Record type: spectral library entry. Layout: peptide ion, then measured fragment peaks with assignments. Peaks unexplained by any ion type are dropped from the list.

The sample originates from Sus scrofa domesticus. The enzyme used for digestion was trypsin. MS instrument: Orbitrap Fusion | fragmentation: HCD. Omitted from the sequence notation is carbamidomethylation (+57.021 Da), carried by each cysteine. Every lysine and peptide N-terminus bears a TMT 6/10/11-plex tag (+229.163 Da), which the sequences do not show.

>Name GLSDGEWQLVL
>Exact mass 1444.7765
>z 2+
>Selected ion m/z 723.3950
m/z	Abund	assignment
101.071	0.04	imm(Q)
102.055	0.02	imm(E)
159.092	0.50	imm(W)
187.071	0.01	int. GE
213.160	0.02	y2-H2O
214.155	0.02	int. QL-CO
230.170	0.08	intact tag
231.171	0.04	y2
242.150	0.02	int. QL
287.192	0.02	b1
315.145	0.10	int. WQ
372.282	0.01	a2
400.276	0.04	b2
487.308	0.04	b3
602.335	0.14	b4
659.357	0.10	b5
760.404	0.14	a6
770.389	0.04	b6-H2O
788.399	1.00	b6
946.483	0.06	a7
974.478	0.18	b7
1074.541	0.04	a8
1102.535	0.15	b8
1215.620	0.01	b9
Probability: 0.99

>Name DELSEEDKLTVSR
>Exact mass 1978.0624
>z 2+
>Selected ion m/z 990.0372
m/z	Abund	assignment
175.119	0.43	y1
230.170	0.67	intact tag
262.150	0.11	y2
345.197	0.47	b1
361.218	0.05	y3
446.244	0.20	a2
462.267	0.07	y4
466.808	0.34	y6^2
474.239	0.60	b2
559.328	0.09	a3
575.352	0.08	y5
587.324	0.20	b3
646.363	0.06	a4
674.358	0.11	b4
702.864	0.10	b8^2
753.422	0.12	y11^2
753.921	0.13	y11^2 iso1
803.397	0.18	b5
808.937	0.07	y12-H2O^2
809.933	0.11	b10^2
817.942	0.44	y12^2
850.455	0.06	b11-H2O^2
859.466	0.14	b11^2
902.976	0.17	b12^2
915.586	0.10	y6-NH3
932.437	0.12	b6
932.607	0.78	y6
981.031	0.47	parent-H2O^2
981.529	1.00	parent-NH3^2
1047.465	0.58	b7
1047.629	0.10	y7
1176.677	0.06	y8
1392.746	0.13	y10
1404.718	0.07	b8
1505.829	0.08	y11
Probability: 0.99

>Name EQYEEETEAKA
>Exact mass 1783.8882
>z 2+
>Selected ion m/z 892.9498
m/z	Abund	assignment
136.075	0.10	imm(Y)
230.170	1.00	intact tag
331.217	0.18	a1
359.212	0.37	b1
447.312	0.21	y2
459.275	0.09	a2
487.271	0.36	b2
518.349	0.28	y3
622.341	0.10	a3
633.308	0.07	b3-NH3
647.391	0.17	y4
650.334	0.16	b3
748.439	0.19	y5
751.383	0.10	a4
779.377	0.24	b4
848.428	0.25	b10^2
877.485	0.11	y6
880.422	0.06	a5
883.945	0.18	parent-H2O^2
908.418	0.19	b5
1006.526	0.12	y7
1009.464	0.06	a6
1037.463	0.19	b6
1135.563	0.08	y8
1138.505	0.06	b7
1267.549	0.13	b8
1298.634	0.11	y9
1338.592	0.10	b9
Probability: 0.99

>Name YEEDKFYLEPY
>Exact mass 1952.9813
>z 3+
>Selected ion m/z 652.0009
m/z	Abund	assignment
102.055	0.12	imm(E)
120.081	0.27	imm(F)
136.076	0.39	imm(Y)
182.081	0.14	y1
230.170	0.99	intact tag
279.134	1.00	y2
365.239	0.11	a1
393.233	0.09	b1
522.277	0.08	b2
562.305	0.38	b5^2
635.839	0.60	b6^2
668.393	0.09	int. KFY
717.371	0.52	b7^2
766.344	0.27	b4
773.913	0.24	b8^2
838.434	0.14	b9^2
Probability: 0.99